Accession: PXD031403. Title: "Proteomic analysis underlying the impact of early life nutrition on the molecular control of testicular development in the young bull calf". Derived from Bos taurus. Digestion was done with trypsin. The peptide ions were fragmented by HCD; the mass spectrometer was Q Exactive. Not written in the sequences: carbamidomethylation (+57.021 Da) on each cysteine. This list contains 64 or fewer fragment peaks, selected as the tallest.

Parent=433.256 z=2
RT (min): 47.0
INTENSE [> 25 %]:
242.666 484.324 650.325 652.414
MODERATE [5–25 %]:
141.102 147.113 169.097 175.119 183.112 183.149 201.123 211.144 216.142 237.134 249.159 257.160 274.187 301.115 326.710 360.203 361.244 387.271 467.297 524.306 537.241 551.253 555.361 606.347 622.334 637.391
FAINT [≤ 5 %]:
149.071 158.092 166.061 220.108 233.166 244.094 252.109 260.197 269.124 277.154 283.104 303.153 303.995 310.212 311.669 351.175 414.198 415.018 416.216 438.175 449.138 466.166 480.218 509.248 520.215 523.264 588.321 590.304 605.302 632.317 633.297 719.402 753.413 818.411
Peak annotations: 147.113: y1, 260.197: y2, 361.244: y3, 524.306: y4, 637.391: y5, 719.402: b6, 201.123: a2
What it could be:
1. EVIYTLK (fairly high, 90%)
Elemental formula: C41H68N8O12
Calculated mass: 864.4957 Da
Explained intensity: 8%
Bond coverage: 5 of 6
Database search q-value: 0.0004
Taxon: Bos taurus
Neutral mass: 864.497 Da